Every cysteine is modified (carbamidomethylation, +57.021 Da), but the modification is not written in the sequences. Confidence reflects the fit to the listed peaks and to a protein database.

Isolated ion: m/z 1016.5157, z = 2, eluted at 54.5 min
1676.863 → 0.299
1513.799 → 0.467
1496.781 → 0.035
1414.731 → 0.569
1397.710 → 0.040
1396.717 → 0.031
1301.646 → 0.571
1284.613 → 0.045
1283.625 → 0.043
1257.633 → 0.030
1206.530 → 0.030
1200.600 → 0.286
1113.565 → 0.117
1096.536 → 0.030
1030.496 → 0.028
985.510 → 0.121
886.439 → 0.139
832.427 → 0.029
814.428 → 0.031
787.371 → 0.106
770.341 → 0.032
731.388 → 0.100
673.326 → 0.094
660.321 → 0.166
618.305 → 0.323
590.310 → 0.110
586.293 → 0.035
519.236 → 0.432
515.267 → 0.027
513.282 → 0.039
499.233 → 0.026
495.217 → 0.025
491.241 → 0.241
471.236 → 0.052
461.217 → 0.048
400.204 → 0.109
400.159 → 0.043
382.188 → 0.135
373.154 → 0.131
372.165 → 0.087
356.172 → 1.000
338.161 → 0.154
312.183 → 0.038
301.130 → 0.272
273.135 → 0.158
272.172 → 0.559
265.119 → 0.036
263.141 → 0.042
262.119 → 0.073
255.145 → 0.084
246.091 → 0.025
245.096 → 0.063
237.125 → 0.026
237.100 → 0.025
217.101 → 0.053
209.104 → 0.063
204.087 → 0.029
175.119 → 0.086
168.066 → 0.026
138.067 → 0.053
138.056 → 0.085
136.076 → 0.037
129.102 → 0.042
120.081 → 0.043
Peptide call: FAHYVITSQVVNSANEPR - 0.99
Modifications: none | Formula: C90H138N26O28 | Theoretical neutral mass: 2031.0174 Da | Intensity explained: 84% | Measured neutral mass: 2031.017 Da
Annotation: {"y1": 175.119, "y2": 272.172, "y5": 586.293, "y6": 673.326, "y7": 787.371, "y8": 886.439, "y9": 985.510, "y10": 1113.565, "y11": 1200.600, "y12": 1301.646, "y13": 1414.731, "y14": 1513.799, "y15": 1676.863, "b3": 356.172, "b4": 519.236, "b5": 618.305, "b6": 731.388, "y2-NH3": 255.145, "y7-NH3": 770.341, "y10-NH3": 1096.536, "y12-H2O": 1283.625, "y12-NH3": 1284.613, "y13-H2O": 1396.717, "y13-NH3": 1397.710, "y14-NH3": 1496.781, "b3-H2O": 338.161, "b7-H2O": 814.428, "b9-NH3": 1030.496, "a4": 491.241, "a5": 590.310, "int AH": 209.104, "int YV": 263.141, "int HY-CO": 273.135, "int HY": 301.130, "int AHY": 372.165, "int AHYV": 471.236, "int HYVI": 513.282, "imm. F": 120.081, "imm. Y": 136.076}

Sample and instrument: Digestion: trypsin. Peptides were fragmented with HCD and the spectra were recorded on Q Exactive.